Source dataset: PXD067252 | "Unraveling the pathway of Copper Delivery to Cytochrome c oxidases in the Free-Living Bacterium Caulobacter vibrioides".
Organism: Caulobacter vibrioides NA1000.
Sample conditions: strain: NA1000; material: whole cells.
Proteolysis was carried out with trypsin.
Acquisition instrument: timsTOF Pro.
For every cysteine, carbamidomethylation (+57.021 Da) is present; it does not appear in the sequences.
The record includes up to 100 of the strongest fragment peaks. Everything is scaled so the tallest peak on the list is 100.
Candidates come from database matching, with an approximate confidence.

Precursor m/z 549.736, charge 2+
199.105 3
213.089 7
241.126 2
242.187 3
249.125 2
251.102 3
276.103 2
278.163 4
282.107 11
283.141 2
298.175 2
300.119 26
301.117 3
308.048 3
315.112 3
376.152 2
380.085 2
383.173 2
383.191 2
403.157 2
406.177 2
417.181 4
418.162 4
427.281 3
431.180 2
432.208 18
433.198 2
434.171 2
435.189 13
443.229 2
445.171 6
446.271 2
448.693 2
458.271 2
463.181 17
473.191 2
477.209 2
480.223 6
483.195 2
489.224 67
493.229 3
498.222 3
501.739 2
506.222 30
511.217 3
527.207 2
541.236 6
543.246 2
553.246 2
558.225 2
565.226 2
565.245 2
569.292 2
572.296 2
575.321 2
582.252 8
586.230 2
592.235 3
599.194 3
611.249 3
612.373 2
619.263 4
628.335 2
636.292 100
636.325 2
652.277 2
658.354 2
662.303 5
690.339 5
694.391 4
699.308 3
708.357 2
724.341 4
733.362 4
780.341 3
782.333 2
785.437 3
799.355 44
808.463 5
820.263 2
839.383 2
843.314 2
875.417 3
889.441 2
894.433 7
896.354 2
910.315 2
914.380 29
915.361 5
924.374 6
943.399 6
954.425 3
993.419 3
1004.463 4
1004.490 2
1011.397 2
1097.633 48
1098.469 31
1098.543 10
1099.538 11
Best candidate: SPDYFGPCR
Probability: 0.99
Modifications: only the fixed ones | Formula: C48H67N13O15S | Monoisotopic mass: 1097.4600 Da | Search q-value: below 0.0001 | Protein: Single domain receiver protein CleC (cleC, A0A0H3CBT5) | Measured neutral mass: 1097.457 Da
Identified fragments:
  489.224 y4
  636.292 y5
  799.355 y6
  914.380 y7
  506.222 y8++
  300.119 b3
  463.181 b4
  619.263 y5-NH3
  782.333 y6-NH3
  448.693 y7-H2O++
  993.419 y8-H2O
  282.107 b3-H2O
  445.171 b4-H2O
  592.235 b5-H2O
  435.189 a4
  1098.469 precursor
  213.089 int(PD)
  315.112 int(GPC)
  376.152 int(PDY)